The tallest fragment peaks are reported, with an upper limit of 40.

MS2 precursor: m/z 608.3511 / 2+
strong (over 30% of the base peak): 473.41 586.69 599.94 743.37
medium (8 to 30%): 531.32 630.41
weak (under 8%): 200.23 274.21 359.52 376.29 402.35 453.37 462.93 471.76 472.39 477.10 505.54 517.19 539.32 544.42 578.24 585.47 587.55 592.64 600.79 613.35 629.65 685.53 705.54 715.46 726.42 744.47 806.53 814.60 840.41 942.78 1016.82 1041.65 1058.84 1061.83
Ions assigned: {"y1 +K[+229.1629]": 376.29, "y2 +P": 473.41, "y3 +L": 586.69, "y4 +V": 685.53, "y5 +E": 814.60, "y6 +Q": 942.78, "b3 +IC[+57.0215]Q": 402.35, "b4 +E": 531.32, "b5 +V": 630.41, "b6 +L": 743.37, "b7 +P": 840.41, "b6-NH3": 726.42, "a6": 715.46, "y3 isotope": 587.55, "b6 isotope": 744.47}
Hits:
1. IC[+57.0215]QEVLPK[+229.1629] (confidence 99%)
Monoisotopic mass: 1214.6896 Da
Matched intensity: 76%
Protein: Protein NipSnap homolog 2 (Nipsnap2, O55126)
Measured neutral mass: 1214.688 Da

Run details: Taxonomy: Mus musculus. Recorded for this sample: strain: Diversity Outbred; material: heart; mixed in run: 10 mice of ages 6, 12 and 18 months, both sexes. Digestion protease: trypsin. Fragmentation was carried out by CID, with Orbitrap Fusion as the instrument. Fragment m/z values are accurate only to about 0.5.